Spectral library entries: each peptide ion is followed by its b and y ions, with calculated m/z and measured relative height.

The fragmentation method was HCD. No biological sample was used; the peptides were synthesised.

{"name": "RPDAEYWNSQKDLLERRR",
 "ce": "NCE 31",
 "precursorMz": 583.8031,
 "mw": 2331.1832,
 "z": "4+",
 "mz_values": [175.119,244.164,254.161,369.188,421.770,434.253,440.225,459.709,472.267,479.283,516.730,534.294,543.331,560.246,569.268,588.648,607.360,650.876,655.341,707.897,720.031,726.035,732.331,745.837,800.937,882.469,918.410,1032.453],
 "intensity_values": [34,24,10,17,48,24,14,7,14,17,3,14,31,3,93,7,28,66,3,76,7,7,100,14,14,3,17,3],
 "label": ["y1","y3^2","b2","b3","y6^2","y10^3","b4","b7^2","y11^3","y7^2","b8^2","y12^3","y8^2","b9^2","b5","y13^3","y9^2","y10^2","y15^3","y11^2","b17^3","y17^3","b6","b12^2","y12^2","y13^2","b7","b8"]}

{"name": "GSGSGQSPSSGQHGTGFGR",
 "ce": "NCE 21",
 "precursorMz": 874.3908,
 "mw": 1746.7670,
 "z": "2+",
 "mz_values": [175.119,232.140,436.230,474.194,537.278,561.226,594.299,637.797,730.337,731.358,773.853,802.364,845.880,916.438,1017.423,1154.482,1187.555,1211.504,1274.587,1573.663],
 "intensity_values": [9,11,23,16,13,36,49,19,17,26,23,51,10,12,20,28,100,14,32,10],
 "label": ["y1","y2","y4","b6","y5","b7","y6","y13^2","y15^2","y7","y16^2","y17^2","y18^2","y9","b12","b13","y12","b14","y13","b18"]}

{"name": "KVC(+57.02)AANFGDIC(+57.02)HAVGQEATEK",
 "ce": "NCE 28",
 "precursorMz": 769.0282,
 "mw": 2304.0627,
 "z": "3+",
 "mz_values": [147.113,228.171,276.155,377.203,535.267,615.283,644.318,671.825,687.308,722.827,762.363,772.361,831.383,861.431,864.901,888.404,923.923,929.422,932.468,959.442,963.435,964.941,1015.465,1039.457,1069.527,1076.519,1079.986,1088.991,1229.558,1236.550,1514.690],
 "intensity_values": [33,8,17,8,50,33,17,17,42,42,67,42,25,50,17,17,33,17,58,25,42,25,17,100,33,17,25,42,8,25,8],
 "label": ["y1","b2","y2","y3","y10^2","y11^2","b6","y12^2","b12^2","b13^2","y7","b14^2","y15^2","y8","b16^2","y16^2","y17^2","b17^2","y9","y18^2","b9","b18^2","b19^2","y19^2","y10","b10","b20^2","y20^2","y11","b11","y14"]}

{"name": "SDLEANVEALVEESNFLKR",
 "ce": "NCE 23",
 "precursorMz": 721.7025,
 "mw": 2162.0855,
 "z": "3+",
 "mz_values": [203.066,316.150,445.193,516.230,561.301,617.843,630.273,653.362,717.883,729.341,767.417,824.439,859.957,924.479,981.021,1022.527,1038.534,1121.595],
 "intensity_values": [15,18,14,6,1,1,1,4,20,2,14,38,100,75,37,2,3,1],
 "label": ["b2","b3","b4","b5","y9^2","y10^2","b6","y11^2","y12^2","b7","y13^2","y14^2","y15^2","y16^2","y17^2","y8","y18^2","y9"]}

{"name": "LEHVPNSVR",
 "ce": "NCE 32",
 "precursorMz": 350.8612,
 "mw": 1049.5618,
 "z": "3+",
 "mz_values": [175.119,240.134,274.187,286.661,361.219,380.193,475.262,479.261,572.315,671.383],
 "intensity_values": [49,4,21,9,61,100,42,17,100,16],
 "label": ["y1","b4^2","y2","y5^2","y3","b3","y4","b4","y5","y6"]}

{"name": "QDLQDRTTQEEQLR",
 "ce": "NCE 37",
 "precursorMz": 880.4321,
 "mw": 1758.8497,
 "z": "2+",
 "mz_values": [175.119,244.093,288.203,357.177,416.262,545.304,580.805,638.318,674.347,702.347,758.889,802.405,816.403,903.453,958.459,1004.501,1215.560,1344.603],
 "intensity_values": [40,18,5,8,18,12,50,2,2,2,100,2,5,15,2,20,8,10],
 "label": ["y1","b2","y2","b3","y3","y4","y9^2","y10^2","y5","y11^2","y12^2","y6","y13^2","y7","b8","y8","b10","b11"]}

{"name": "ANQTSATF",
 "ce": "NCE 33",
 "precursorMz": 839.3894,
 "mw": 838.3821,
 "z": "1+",
 "mz_values": [186.087,267.134,314.146,415.194,502.226,526.251,573.263,674.310],
 "intensity_values": [60,64,100,96,30,19,28,23],
 "label": ["b2","y2","b3","b4","b5","y5","b6","b7"]}

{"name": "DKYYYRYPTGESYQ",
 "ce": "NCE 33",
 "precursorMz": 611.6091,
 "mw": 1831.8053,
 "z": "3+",
 "mz_values": [147.076,244.129,310.140,407.193,570.256,625.796,654.306,718.828,762.344,889.420,1052.484,1100.501,1263.564],
 "intensity_values": [100,15,12,9,3,2,3,6,7,2,2,2,1],
 "label": ["y1","b2","y2","b3","b4","b9^2","b10^2","b11^2","b12^2","b6","b7","y9","y10"]}

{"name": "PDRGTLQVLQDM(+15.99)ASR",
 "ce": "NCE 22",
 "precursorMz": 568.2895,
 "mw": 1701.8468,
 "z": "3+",
 "mz_values": [333.188,362.158,384.704,418.700,434.238,468.234,480.223,490.780,554.809,595.250,612.323,640.341,685.840,723.309,768.400,836.393,867.468,935.461,980.552],
 "intensity_values": [4,15,70,33,93,7,7,52,33,44,7,7,4,100,30,44,41,19,11],
 "label": ["y3","y6^2","b7^2","y7^2","b8^2","y8^2","y4","b9^2","b10^2","y5","b11^2","b6","b12^2","y6","b7","y7","b8","y8","b9"]}

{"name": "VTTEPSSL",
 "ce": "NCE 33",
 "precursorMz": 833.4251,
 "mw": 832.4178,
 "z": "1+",
 "mz_values": [201.123,219.134,302.171,306.166,403.219,431.214,532.261,615.298],
 "intensity_values": [19,11,2,10,100,5,3,2],
 "label": ["b2","y2","b3","y3","y4","b4","y5","b6"]}

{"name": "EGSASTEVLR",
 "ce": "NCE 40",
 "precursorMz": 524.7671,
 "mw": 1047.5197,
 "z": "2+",
 "mz_values": [175.119,187.071,274.103,288.203,387.271,460.246,516.314,617.362,704.394,775.431,862.463,919.484],
 "intensity_values": [40,9,7,19,36,5,38,59,100,26,15,9],
 "label": ["y1","b2","b3","y2","y3","y9^2","y4","y5","y6","y7","y8","y9"]}

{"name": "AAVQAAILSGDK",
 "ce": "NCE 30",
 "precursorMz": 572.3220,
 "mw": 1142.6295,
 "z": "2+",
 "mz_values": [143.081,147.113,242.150,262.140,319.161,370.208,406.193,441.246,451.751,501.285,512.283,519.277,625.367,632.361,703.398,774.436,902.494,1001.563],
 "intensity_values": [19,23,23,3,9,23,22,10,10,11,5,32,3,19,55,100,67,14],
 "label": ["b2","y1","b3","y2","y3","b4","y4","b5","y9^2","y10^2","b6","y5","b7","y6","y7","y8","y9","y10"]}

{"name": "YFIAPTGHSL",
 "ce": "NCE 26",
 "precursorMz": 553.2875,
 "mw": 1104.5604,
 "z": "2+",
 "mz_values": [132.102,306.161,311.139,341.680,356.193,398.222,413.214,424.223,471.756,495.260,514.262,611.315,682.352,795.436,942.504,974.473],
 "intensity_values": [2,13,87,2,4,1,4,31,2,8,3,100,78,74,8,2],
 "label": ["y1","y6^2","b2","y7^2","y3","y8^2","y4","b3","y9^2","b4","y5","y6","y7","y8","y9","b9"]}

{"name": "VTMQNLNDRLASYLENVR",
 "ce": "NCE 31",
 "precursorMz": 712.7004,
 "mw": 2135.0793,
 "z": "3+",
 "mz_values": [175.119,201.123,274.187,388.230,397.214,460.222,517.273,574.265,610.841,630.357,668.354,725.376,781.918,793.420,838.939,880.452,902.969,951.489,968.489,1019.013,1064.573],
 "intensity_values": [14,29,4,9,2,2,16,2,22,12,9,26,26,7,79,21,74,20,100,46,6],
 "label": ["y1","b2","y2","y3","y6^2","b4","y4","b5","y10^2","y5","y11^2","y12^2","y13^2","y6","y14^2","y7","y15^2","y8","y16^2","y17^2","y9"]}